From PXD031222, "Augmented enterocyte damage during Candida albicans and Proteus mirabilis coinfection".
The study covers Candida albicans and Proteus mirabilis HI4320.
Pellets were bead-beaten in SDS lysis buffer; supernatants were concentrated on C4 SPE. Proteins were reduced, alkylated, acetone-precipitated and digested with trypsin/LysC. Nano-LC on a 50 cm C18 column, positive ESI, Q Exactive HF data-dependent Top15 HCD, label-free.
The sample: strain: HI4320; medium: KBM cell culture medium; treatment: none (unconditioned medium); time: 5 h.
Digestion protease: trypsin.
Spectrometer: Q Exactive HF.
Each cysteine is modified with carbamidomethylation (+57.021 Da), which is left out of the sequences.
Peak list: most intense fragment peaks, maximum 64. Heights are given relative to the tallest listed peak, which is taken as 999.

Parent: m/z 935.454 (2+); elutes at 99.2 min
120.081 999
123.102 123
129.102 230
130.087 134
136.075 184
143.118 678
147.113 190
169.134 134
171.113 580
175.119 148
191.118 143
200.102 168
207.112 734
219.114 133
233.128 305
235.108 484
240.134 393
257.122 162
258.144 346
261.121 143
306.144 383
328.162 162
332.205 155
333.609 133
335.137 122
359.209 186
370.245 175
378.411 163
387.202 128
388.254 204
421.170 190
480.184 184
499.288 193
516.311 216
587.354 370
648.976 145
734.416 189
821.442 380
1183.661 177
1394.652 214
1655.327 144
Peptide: AVSFADSGDAQSFAQQIK (almost certain, 99%)
Formula: C81H124N22O29 | Theoretical neutral mass: 1868.8905 Da | Backbone bonds with an ion: 9 of 17 | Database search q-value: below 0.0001 | Source protein: Glycosyl transferase (PMI3162, B4F0X4) | Protein positions: 332-349 | Taxon: Proteus mirabilis
Interpreted peaks: F immonium 120.081, y1-H2O 129.102, y1-NH3 130.087, a2 143.118, y1 147.113, b2 171.113, internal-FA-CO 191.118, internal-AQ 200.102, internal-SF-CO 207.112, internal-FA 219.114, internal-SF 235.108, b3-H2O 240.134, internal-QQ 257.122, b3 258.144, internal-SFA 306.144, internal-AQQ 328.162, y3-H2O 370.245, b4-H2O 387.202, y3 388.254, internal-SFAD 421.170, y4-NH3 499.288, y4 516.311, y5 587.354, y6 734.416, y7 821.442, y13 1394.652